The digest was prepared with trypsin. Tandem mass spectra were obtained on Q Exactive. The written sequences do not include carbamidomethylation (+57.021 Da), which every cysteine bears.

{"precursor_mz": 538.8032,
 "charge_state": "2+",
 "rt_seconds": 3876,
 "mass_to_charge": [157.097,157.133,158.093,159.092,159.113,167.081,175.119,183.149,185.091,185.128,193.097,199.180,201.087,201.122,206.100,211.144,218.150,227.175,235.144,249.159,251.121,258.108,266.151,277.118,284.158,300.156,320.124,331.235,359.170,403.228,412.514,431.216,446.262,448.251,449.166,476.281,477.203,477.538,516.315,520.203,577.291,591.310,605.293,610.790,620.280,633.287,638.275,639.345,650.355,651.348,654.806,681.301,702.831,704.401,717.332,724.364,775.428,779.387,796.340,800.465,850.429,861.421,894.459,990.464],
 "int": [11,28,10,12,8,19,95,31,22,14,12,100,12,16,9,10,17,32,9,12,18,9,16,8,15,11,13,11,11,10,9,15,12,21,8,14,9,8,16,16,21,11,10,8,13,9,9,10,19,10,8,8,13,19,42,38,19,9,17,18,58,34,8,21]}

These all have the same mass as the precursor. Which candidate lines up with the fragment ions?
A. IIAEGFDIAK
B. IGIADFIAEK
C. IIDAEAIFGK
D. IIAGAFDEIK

A

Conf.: confident
Labelled peaks: a2 (199.180), y8 (850.429), b2 (227.175), y6 (650.355), y2 (218.150), y2-17 (201.122), internal GFD (320.124), y4 (446.262), y3 (331.235), internal DIA (300.156), y7 (779.387), internal AEG (258.108), internal EGFD (449.166)